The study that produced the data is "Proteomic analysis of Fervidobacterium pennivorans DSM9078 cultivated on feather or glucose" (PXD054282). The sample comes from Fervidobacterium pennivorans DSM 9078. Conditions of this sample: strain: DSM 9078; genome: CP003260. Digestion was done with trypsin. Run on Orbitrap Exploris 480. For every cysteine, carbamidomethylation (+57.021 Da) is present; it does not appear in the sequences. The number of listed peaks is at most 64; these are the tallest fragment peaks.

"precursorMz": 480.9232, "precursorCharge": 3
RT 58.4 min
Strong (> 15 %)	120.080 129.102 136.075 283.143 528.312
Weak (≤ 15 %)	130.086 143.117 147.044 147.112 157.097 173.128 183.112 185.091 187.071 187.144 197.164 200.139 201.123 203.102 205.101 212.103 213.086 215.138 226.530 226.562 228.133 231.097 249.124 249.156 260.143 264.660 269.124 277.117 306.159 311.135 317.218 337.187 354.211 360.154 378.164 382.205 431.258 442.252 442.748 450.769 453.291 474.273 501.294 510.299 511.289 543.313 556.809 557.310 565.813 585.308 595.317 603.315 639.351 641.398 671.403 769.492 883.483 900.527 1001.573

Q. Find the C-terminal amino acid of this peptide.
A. Lysine (K).

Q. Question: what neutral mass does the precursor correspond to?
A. Neutral mass: 1439.748 Da; formula: (m/z − 1.00728) × 3.

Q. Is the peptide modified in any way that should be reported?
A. No, nothing to report.

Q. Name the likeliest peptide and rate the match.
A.
1. YFETMKIPNGIK (confidence 0.99)

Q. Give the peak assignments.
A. 120.080 is immonium F, 129.102 is y1-H2O, 130.086 is y1-NH3, 136.075 is immonium Y, 147.112 is y1, 203.102 is internal ET-CO, 212.103 is internal PN, 213.086 is internal ET-H2O, 231.097 is internal ET, 249.124 is internal FE-CO, 260.143 is internal MK, 264.660 is y5^2, 269.124 is internal PNG, 277.117 is internal FE, 283.143 is a2, 311.135 is b2, 317.218 is y3, 360.154 is internal FET-H2O, 378.164 is internal FET, 382.205 is internal IPNG, 431.258 is y4, 442.252 is y8-NH3^2, 450.769 is y8^2, 474.273 is internal TMKI, 501.294 is y9^2, 511.289 is y5-NH3, 528.312 is y5, 556.809 is y10-H2O^2, 557.310 is y10-H2O^2 iso1, 565.813 is y10^2, 639.351 is y11^2, 641.398 is y6, 769.492 is y7, 900.527 is y8, 1001.573 is y9